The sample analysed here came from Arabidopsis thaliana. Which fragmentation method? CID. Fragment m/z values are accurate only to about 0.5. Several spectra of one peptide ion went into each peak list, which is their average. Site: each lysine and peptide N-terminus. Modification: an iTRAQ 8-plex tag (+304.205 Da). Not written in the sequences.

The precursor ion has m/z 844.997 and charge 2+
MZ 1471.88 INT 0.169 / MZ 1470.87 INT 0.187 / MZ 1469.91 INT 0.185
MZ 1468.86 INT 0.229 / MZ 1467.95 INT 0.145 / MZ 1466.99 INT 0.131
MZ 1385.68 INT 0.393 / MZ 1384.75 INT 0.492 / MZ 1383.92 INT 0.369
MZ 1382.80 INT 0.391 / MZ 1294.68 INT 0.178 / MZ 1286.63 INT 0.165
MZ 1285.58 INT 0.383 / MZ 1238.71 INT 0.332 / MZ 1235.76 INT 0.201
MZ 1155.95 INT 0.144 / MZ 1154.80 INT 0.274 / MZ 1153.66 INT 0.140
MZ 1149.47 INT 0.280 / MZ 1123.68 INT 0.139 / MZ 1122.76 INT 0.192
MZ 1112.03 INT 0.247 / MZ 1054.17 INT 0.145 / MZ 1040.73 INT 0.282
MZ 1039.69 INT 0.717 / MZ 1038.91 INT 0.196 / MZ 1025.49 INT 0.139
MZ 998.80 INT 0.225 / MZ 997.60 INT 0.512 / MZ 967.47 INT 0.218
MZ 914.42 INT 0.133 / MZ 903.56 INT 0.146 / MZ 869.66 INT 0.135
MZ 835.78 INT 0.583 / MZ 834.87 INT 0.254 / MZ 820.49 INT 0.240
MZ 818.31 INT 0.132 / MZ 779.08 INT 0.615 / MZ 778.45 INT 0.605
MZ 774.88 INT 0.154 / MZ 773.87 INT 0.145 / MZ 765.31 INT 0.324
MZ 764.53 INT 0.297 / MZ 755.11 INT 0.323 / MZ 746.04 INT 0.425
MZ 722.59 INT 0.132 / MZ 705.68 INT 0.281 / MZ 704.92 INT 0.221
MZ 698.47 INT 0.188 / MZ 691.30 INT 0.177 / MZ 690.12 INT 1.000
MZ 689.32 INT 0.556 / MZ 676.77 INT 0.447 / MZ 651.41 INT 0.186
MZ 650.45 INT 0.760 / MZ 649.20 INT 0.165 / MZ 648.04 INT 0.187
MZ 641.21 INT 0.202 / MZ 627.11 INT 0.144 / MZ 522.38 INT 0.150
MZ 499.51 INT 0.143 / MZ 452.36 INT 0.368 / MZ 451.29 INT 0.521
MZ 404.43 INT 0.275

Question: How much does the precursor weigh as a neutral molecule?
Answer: The m/z less the proton mass (1.00728), all multiplied by 2, is 1687.979 Da.

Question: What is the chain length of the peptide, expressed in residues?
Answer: It has 10 residues.

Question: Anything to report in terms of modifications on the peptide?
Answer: None.

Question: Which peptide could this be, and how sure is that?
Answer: VMDGLFSLAK, 0.99

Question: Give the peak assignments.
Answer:
451.29,y1
522.38,y2
722.59,y4
869.66,y5
1039.69,y7
1154.80,y8
1285.58,y9
404.43,b1
650.45,b3
820.49,b5
967.47,b6
1238.71,b9
689.32,b4-18
835.78,parent-18^2+
651.41,b3 M+1
1040.73,y7 M+1
1155.95,y8 M+1
1286.63,y9 M+1

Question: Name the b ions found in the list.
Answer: b1, b3, b5, b6 and b9.

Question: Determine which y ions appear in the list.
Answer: y1, y2, y4, y5, y7, y8 and y9.

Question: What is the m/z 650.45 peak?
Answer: m/z 650.45 is b3: the first 3 residues (VMD), charge 1+.